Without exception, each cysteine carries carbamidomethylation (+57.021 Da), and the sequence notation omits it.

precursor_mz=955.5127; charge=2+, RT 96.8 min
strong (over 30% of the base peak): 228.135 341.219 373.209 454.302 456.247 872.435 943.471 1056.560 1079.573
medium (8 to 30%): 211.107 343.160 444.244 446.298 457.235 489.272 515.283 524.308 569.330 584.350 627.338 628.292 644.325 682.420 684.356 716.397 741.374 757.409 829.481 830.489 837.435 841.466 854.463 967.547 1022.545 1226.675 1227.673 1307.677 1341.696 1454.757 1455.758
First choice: LNLDIDGLIADLEAAPEK
Match probability: 99%
Alternative assignments: none
Modifications: none
Calculated monoisotopic mass: 1909.0044 Da
Error: +3.4 ppm
Explained intensity: 70%
Bond coverage: 14 of 17
Neutral mass: 1909.011 Da
Residues the ladder does not order: L1-N2, P16-K18
Peak identities:
mz,ion
373.209,y3
444.244,y4
515.283,y5
644.325,y6
757.409,y7
872.435,y8
943.471,y9
1056.560,y10
1226.675,y12
1341.696,y13
1454.757,y14
228.135,b2
341.219,b3
456.247,b4
569.330,b5
684.356,b6
741.374,b7
854.463,b8
967.547,b9
211.107,b2-NH3
837.435,b8-NH3
343.160,internal NLD
1227.673,y12 13C
Likely co-fragmented peptide: NILIFDLGGGTFDVSVLK (2+, m/z 954.53): y4 446.298, b4 454.302, b6 716.397, b7 829.481, y11 1079.573, y13 1307.677

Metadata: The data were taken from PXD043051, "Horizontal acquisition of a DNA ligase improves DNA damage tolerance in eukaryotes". Biological source: Adineta vaga. Recorded for this sample: material: whole animal soluble protein extract. Proteins were digested with trypsin. Recorded on timsTOF Pro.